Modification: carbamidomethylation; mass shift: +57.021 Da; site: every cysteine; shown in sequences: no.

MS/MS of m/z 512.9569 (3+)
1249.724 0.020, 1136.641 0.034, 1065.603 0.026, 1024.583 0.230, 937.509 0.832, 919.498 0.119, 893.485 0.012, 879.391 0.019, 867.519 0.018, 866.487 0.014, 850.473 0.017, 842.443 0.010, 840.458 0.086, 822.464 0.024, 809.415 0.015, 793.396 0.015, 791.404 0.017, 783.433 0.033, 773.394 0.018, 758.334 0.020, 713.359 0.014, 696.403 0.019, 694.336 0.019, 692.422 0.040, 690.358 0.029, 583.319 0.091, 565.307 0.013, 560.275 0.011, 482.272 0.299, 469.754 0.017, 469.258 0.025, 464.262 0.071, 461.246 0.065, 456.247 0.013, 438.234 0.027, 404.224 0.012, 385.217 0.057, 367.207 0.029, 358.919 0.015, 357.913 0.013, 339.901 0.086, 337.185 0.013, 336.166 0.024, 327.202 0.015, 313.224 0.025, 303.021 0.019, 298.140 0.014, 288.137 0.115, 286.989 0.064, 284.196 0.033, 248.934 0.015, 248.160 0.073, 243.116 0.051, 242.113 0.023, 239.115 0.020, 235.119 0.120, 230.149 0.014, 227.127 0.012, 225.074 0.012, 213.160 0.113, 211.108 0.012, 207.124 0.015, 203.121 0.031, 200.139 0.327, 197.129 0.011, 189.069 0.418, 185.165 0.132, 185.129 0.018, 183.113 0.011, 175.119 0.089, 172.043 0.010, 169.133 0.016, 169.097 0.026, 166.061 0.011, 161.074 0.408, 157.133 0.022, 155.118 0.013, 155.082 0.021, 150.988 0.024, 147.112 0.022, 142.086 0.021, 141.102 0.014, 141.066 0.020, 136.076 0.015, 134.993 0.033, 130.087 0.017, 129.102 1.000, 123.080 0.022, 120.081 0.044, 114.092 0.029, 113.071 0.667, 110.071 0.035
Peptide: GMVLAKPGSITPHTK (very high, 99%)
Elemental formula: C68H117N19O19S; Theoretical neutral mass: 1535.8494 Da; Precursor error: -0.3 ppm; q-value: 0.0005; Residues whose order the peaks leave open: G1-M2
Peak labels: 110.071 is immonium H, 129.102 is y1-H2O, 130.087 is y1-NH3, 147.112 is y1, 155.082 is int PG, 157.133 is int LA-CO, 161.074 is a2, 185.129 is int LA, 185.165 is int VL-CO, 189.069 is b2, 200.139 is int AK, 207.124 is int PH-CO, 213.160 is int VL, 230.149 is y2-H2O, 235.119 is int PH, 239.115 is int HT, 242.113 is int PGS, 248.160 is y2, 284.196 is int VLA, 288.137 is b3, 313.224 is int LAK, 336.166 is int TPH, 367.207 is y3-H2O, 385.217 is y3, 456.247 is int PGSIT, 464.262 is y4-H2O, 469.258 is y9++, 482.272 is y4, 565.307 is y5-H2O, 583.319 is y5, 696.403 is y6, 783.433 is y7, 840.458 is y8, 919.498 is y9-H2O, 937.509 is y9, 1065.603 is y10, 1136.641 is y11, 1249.724 is y12

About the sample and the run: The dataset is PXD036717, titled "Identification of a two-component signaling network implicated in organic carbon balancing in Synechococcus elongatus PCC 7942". The sample under study is from Synechococcus elongatus PCC 7942 = FACHB-805. Sample details: strain: PCC 7942; material: cells; genotype: sucrose export strain (CscB-SPS); extract: streptavidin-enriched biotinylated proteins; comparison: NblS-APEX2 bait versus parent strain without fusion. Proteins were cut into peptides with trypsin. The measurements were made on Q Exactive. The peak lists were processed by MaxQuant, which moves fragments of known charge to their 1+ m/z.